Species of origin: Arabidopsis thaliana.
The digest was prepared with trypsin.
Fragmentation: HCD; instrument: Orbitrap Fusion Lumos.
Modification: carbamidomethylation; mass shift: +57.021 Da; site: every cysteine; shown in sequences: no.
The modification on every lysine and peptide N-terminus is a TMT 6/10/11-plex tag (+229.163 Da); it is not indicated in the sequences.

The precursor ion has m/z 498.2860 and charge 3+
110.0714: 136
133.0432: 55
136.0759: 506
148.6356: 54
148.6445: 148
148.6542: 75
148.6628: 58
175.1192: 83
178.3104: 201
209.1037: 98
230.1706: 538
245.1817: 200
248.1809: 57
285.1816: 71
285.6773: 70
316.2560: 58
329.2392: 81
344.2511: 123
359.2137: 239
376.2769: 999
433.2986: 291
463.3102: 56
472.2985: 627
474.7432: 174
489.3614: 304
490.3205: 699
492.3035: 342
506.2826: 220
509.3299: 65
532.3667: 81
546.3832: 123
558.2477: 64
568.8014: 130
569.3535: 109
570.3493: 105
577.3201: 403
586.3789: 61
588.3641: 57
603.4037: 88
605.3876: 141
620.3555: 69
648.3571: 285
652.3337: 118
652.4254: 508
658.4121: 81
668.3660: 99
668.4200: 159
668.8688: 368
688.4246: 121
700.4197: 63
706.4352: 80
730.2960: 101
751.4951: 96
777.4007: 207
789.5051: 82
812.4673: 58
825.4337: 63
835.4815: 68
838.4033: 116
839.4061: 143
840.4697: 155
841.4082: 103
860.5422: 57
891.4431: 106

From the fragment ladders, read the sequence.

The neutral mass is 1491.836 Da for the 3+ precursor at m/z 498.2860.

y-ion series, C-terminus onward, starting at 19.018 (water plus a proton):
y1 376.2769: +357.2591 = K(+229.16)
y2 433.2986: +57.0217 = G
y3 490.3205: +57.0219 = G
y 825.4337: +335.1132 = an unassigned stretch
Last y -> MH+ (whole peptide): 667.41 = an unassigned stretch

b series, reading in from the N-terminus, initial value a proton (1.007):
b1 359.2137: +358.2064 = E with the terminal +229.16
b2 472.2985: +113.0848 = L/I
b3 569.3535: +97.0550 = P
b4 668.4200: +99.0665 = V
b6 840.4697: +172.0497 = a gap consistent with D + G

Between the cleavages of b 840.4697 and y 490.3205, by the precursor mass: 163.06 = Y

Partial sequence: ELPV<gap 172.0497>YGGK. Any L could be I.

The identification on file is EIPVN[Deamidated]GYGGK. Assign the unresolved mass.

The gap of 172.0497 is N[Deamidated]G, calculated 172.048.
The whole peptide comes to 1491.834 Da, against 1491.836 measured.

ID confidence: high
Fragment annotation: 376.2769 [y1], 490.3205 [y3], 472.2985 [b2], 230.1706 [whole tag], 136.0759 [imm. Y], 433.2986 [y2], 359.2137 [b1], 668.4200 [b4], 840.4697 [b6], 569.3535 [b3], 825.4337 [y6]